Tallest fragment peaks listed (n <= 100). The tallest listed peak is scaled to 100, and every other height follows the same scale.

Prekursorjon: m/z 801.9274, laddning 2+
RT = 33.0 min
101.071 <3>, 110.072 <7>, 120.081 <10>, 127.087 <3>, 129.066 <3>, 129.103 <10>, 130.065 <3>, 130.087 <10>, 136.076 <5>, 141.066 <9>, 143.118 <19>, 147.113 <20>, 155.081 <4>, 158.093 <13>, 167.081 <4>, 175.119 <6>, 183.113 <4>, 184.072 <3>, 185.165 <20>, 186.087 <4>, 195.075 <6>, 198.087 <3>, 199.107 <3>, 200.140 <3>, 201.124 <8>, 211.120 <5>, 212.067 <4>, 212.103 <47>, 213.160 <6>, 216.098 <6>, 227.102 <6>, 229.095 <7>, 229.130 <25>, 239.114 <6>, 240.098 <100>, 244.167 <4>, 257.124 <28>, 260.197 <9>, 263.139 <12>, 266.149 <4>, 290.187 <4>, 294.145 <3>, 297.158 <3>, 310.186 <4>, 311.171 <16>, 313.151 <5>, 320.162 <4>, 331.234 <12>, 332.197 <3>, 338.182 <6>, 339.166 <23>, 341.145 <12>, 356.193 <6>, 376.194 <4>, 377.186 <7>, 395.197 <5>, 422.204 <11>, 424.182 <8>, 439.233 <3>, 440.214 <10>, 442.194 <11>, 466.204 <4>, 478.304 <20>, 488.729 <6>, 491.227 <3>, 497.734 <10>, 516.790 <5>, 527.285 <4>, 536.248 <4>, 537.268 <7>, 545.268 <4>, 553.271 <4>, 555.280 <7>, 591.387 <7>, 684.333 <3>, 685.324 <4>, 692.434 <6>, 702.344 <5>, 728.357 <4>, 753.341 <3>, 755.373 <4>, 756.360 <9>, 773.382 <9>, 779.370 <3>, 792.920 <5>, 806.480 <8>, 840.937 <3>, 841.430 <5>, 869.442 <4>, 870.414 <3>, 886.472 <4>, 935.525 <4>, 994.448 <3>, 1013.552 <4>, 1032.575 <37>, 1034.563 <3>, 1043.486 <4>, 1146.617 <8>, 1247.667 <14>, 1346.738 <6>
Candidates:
1. [Carbamidomethyl]-QAVTNPENTLFAIK	50%
2. something unlisted	50%
Precursor neutral mass: 1601.840 Da
Labelled peaks: y1 147.113 | y2 260.197 | y3 331.234 | y4 478.304 | y5 591.387 | y6 692.434 | y7 806.480 | y8 935.525 | y9 1032.575 | y9^2+ 516.790 | y10 1146.617 | y11 1247.667 | y12 1346.738 | b1 186.087 | b2 257.124 | b3 356.193 | y1-H2O 129.103 | y1-NH3 130.087 | b2-H2O 239.114 | b2-NH3 240.098 | b3-H2O 338.182 | b3-NH3 339.166 | b4-H2O 439.233 | b4-NH3 440.214 | b5-H2O 553.271 | b7-H2O 779.370 | a1 158.093 | a2 229.130 | parent-H2O^2+ 792.920 | VT-H2O internal 183.113 | TN-H2O internal 198.087 | PE-CO internal 199.107 | VT internal 201.124 | NP internal 212.103 | TN internal 216.098 | PE internal 227.102 | TNP internal 313.151 | LFA internal 332.197 | NPE internal 341.145 | TNPE internal 442.194 | PENTL internal 555.280 | PENTLF internal 702.344 | Imm-Q 101.071 | Imm-F 120.081

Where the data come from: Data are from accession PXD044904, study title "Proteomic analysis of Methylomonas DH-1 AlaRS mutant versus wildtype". The specimen is from Methylomonas sp. Recorded for this sample: strain: DH-1; material: cells; medium: nitrate mineral salts medium with 20% methane. Protease used: trypsin. The measurements used Q Exactive Plus as the mass spectrometer and HCD for fragmentation.